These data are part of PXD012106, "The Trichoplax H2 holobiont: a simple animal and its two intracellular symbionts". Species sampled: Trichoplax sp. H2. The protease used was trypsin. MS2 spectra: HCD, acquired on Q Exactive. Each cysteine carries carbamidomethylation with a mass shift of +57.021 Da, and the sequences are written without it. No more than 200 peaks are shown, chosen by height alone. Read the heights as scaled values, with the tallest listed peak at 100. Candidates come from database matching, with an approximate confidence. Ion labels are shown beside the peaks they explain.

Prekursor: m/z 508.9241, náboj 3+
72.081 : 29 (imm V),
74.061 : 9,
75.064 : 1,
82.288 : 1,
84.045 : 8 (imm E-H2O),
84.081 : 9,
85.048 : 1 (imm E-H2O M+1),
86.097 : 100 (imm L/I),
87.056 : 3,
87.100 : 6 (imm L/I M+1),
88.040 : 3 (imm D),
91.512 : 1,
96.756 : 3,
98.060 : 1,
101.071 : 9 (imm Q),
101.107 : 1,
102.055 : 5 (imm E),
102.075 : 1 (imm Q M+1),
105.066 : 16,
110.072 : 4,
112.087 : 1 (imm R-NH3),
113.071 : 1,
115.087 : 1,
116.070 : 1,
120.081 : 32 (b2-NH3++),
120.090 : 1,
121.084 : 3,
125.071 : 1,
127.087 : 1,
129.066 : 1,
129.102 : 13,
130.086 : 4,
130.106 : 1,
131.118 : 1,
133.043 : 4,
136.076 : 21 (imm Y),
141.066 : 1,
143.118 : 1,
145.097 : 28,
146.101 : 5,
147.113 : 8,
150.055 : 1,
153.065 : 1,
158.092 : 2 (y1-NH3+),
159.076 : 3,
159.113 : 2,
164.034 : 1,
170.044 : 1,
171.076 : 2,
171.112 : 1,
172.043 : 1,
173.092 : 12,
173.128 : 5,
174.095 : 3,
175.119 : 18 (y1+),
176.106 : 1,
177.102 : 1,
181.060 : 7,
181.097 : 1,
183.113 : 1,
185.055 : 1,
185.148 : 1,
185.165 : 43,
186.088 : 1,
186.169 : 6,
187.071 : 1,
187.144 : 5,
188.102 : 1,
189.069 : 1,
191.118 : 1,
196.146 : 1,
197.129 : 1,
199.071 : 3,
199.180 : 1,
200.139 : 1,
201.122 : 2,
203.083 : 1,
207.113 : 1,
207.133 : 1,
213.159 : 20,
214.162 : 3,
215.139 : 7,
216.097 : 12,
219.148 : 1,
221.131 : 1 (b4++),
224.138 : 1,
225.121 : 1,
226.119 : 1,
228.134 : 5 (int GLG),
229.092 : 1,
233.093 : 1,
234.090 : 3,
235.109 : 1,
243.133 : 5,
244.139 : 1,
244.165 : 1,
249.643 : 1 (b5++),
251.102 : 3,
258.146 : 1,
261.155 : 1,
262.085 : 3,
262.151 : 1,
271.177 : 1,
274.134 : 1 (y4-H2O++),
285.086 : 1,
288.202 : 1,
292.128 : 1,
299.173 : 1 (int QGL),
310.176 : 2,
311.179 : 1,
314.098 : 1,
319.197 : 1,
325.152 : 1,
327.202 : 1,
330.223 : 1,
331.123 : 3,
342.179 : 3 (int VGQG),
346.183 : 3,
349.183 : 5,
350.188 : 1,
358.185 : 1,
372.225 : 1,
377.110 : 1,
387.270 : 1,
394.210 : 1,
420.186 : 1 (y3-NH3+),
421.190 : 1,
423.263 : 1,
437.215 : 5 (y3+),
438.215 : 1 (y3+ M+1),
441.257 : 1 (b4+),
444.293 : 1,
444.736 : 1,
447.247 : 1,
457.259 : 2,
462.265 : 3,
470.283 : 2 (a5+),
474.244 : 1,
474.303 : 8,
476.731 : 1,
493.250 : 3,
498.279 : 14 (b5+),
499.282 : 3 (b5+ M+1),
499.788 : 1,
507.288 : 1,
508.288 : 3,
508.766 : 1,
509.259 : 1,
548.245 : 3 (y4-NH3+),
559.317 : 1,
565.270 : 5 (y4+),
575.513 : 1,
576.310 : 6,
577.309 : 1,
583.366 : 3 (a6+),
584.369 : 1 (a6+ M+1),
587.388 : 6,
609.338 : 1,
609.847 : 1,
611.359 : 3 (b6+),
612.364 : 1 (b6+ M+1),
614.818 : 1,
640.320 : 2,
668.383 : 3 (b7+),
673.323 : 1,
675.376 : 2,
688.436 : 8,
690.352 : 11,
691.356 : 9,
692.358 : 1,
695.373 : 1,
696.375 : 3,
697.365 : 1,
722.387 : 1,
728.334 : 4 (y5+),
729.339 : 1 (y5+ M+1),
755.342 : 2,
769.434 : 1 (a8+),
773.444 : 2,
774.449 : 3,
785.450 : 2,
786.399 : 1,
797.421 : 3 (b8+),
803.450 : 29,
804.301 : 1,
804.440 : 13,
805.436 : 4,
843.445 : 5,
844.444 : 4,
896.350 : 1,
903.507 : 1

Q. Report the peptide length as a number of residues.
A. Its length is 13 residues.

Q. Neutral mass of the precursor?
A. First m/z − 1.00728, then × 3: 1523.750 Da.

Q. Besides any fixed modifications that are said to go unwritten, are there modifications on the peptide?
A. No, there is none to report.

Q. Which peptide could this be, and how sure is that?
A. RVGQGLGEYQFDR
P(correct): 0.99
Likely interfering peptide: SQDTLSVIR/2 at m/z 509.78, with 216.097 [b2+]; 288.202 [y2+]; 331.123 [b3+]; 387.270 [y3+]; 474.303 [y4+]; 587.388 [y5+]; 688.436 [y6+]; 844.444 [b8+]